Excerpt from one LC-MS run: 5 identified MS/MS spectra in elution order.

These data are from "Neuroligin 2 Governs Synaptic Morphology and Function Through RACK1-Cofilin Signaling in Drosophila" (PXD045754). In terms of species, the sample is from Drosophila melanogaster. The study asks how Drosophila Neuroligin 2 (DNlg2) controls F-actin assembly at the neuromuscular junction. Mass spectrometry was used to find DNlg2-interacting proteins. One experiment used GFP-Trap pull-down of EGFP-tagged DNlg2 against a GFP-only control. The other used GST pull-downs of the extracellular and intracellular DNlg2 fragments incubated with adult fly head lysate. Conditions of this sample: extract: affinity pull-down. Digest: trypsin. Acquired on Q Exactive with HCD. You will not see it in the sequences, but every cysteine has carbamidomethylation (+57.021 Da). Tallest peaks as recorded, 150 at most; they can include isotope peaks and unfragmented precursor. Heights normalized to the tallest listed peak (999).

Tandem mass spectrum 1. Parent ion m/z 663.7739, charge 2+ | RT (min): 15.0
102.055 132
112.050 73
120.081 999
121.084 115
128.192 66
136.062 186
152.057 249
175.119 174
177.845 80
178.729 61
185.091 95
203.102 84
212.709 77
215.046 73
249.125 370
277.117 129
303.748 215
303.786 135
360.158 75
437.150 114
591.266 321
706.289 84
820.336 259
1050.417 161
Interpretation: FETENDCQQR
Est. probability: 99%
Backbone bonds with an ion: 5 of 9
Neutral mass: 1325.533 Da
Marked peaks:
mz,ion
120.08,imm(F)
249.13,a2
591.27,y4
820.34,y6
175.12,y1
1050.42,y8
102.06,imm(E)
277.12,b2
121.08,imm(F) M+1
706.29,y5
360.16,b3-H2O

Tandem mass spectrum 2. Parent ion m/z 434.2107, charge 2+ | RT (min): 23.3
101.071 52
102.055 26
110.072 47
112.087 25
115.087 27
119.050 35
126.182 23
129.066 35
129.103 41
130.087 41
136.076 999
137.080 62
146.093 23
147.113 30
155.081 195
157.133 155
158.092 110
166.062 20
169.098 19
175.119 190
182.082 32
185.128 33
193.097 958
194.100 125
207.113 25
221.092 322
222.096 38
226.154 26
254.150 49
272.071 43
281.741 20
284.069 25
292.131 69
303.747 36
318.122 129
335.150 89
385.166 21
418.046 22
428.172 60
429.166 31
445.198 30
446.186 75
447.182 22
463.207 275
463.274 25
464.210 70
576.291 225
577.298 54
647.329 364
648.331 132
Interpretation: GYAIQCR
Est. probability: 99%
Backbone bonds with an ion: 5 of 6
Neutral mass: 866.407 Da
Marked peaks:
mz,ion
136.08,imm(Y)
193.10,a2
647.33,y5
221.09,b2
463.21,y3
576.29,y4
175.12,y1
157.13,int. AI-CO
648.33,y5 M+1
318.12,y2-NH3
194.10,a2 M+1
158.09,y1-NH3
335.15,y2
446.19,y3-NH3
464.21,y3 M+1
292.13,b3
137.08,imm(Y) M+1
577.30,y4 M+1
101.07,imm(Q)
222.10,b2 M+1
185.13,int. AI
445.20,y3-H2O
112.09,imm(R-NH3)

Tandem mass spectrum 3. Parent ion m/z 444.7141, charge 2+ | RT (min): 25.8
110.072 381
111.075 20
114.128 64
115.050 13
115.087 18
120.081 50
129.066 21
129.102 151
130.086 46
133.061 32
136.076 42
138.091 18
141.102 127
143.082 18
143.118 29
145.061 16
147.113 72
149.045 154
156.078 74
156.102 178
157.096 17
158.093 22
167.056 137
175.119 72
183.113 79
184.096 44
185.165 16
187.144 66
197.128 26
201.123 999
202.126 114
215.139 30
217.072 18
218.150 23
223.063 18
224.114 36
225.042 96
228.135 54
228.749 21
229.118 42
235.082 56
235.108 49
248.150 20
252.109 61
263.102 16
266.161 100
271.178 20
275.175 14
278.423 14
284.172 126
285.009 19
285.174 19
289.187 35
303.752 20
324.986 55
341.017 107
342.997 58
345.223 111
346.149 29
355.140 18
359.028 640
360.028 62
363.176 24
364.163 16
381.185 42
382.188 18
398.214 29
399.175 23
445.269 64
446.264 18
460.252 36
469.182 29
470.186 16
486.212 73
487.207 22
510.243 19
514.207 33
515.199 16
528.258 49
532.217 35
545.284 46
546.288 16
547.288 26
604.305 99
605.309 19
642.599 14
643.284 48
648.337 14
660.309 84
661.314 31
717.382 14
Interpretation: DIDFNHK
Est. probability: 98%
Backbone bonds with an ion: 5 of 6
Neutral mass: 887.414 Da
Marked peaks:
mz,ion
201.12,a2
110.07,imm(H)
129.10,y1-H2O
284.17,y2
202.13,a2 M+1
266.16,y2-H2O
660.31,y5
147.11,y1
120.08,imm(F)
528.26,y4-NH3
643.28,y5-NH3
545.28,y4
130.09,y1-NH3
381.19,y3-NH3
229.12,b2
514.21,int. DFNH
661.31,y5 M+1
398.21,y3
399.18,int. FNH
111.08,imm(H) M+1
285.17,y2 M+1
382.19,y3-NH3 M+1
546.29,y4 M+1

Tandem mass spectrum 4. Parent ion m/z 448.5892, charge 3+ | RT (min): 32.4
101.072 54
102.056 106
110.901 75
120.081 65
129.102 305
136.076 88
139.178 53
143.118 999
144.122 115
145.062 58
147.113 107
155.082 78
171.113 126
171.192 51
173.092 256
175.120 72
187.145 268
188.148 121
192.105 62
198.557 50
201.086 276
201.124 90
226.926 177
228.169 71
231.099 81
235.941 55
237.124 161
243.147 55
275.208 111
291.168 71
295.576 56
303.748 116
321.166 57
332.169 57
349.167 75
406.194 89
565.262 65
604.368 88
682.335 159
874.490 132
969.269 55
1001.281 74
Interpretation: GIAEVGNVTEVKK
Est. probability: 90%
Backbone bonds with an ion: 4 of 12
Neutral mass: 1342.746 Da
Marked peaks:
mz,ion
143.12,a2
129.10,y1-H2O
171.11,b2
144.12,a2 M+1
275.21,y2
147.11,y1
102.06,imm(E)
604.37,y5

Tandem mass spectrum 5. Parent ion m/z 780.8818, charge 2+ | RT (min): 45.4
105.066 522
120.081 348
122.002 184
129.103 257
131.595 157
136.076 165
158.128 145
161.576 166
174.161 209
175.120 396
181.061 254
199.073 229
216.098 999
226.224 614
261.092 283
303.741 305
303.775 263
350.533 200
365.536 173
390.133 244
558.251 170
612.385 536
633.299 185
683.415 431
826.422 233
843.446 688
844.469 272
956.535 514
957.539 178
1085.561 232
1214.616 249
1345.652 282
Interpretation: SQMEELCAPVLQR
Est. probability: 99%
Backbone bonds with an ion: 8 of 12
Neutral mass: 1559.749 Da
Marked peaks:
mz,ion
216.10,b2
843.45,y7
612.39,y5
956.54,y8
683.42,y6
175.12,y1
261.09,int. ME
1345.65,y11
1214.62,y10
390.13,int. MEE
826.42,y7-NH3
1085.56,y9
199.07,b2-NH3
957.54,y8 M+1